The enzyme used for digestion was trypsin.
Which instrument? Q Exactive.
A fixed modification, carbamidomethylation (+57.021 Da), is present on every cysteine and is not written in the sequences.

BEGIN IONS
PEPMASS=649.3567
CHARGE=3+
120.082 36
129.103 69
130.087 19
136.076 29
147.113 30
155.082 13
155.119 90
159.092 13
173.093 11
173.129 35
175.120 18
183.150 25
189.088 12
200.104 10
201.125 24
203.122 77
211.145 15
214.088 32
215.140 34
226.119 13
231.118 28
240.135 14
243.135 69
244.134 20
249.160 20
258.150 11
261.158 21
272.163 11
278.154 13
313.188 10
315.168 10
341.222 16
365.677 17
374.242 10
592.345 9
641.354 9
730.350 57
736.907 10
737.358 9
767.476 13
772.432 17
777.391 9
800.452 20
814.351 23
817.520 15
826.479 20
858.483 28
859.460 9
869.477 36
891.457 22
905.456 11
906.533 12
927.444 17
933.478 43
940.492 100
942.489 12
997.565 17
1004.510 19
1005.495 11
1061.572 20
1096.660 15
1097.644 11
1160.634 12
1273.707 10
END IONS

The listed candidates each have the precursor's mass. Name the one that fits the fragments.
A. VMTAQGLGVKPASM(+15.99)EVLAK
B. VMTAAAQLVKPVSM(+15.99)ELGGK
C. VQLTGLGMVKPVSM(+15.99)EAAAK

Select B (VMTAAAQLVKPVSM(+15.99)ELGGK).

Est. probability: 99%
Labelled peaks: a2 = 203.12 | y5-H2O^2 = 243.14 | y1-H2O = 129.10 | y9 = 933.48 | y9-CH4SO = 869.48 | y1 = 147.11 | b2 = 231.12 | y17^2 = 858.48 | b18-H2O^2 = 891.46 | y3 = 261.16 | y3-NH3 = 244.13 | y17-CH4SO^2 = 826.48 | y10 = 1061.57 | y1-NH3 = 130.09 | y15^2 = 772.43 | QLV internal = 341.22 | y11 = 1160.63 | y12 = 1273.71 | TAAA internal = 315.17 | AQL internal = 313.19 | y14^2 = 736.91 | y4 = 374.24 | y7 = 737.36